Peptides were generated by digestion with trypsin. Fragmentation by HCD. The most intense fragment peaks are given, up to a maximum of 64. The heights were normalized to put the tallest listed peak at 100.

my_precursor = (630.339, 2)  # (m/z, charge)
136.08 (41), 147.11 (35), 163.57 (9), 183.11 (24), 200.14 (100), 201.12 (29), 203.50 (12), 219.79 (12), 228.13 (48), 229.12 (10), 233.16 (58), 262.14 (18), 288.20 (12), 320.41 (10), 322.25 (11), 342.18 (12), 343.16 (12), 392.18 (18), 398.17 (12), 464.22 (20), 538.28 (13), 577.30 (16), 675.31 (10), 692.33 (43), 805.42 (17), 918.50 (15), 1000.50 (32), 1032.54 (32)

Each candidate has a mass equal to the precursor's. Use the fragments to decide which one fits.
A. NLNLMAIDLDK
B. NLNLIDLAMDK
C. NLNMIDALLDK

Option B: NLNLIDLAMDK. Matched fragment ions of the b and y series: 7 for A, 10 for B and 6 for C.

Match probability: 0.99
Marked peaks:
200.14: a2
228.13: b2
692.33: y6
147.11: y1
1032.54: y9
201.12: internal-ID-CO
464.22: y4
262.14: y2
805.42: y7
577.30: y5
918.50: y8
342.18: b3
675.31: y6-NH3
229.12: internal-ID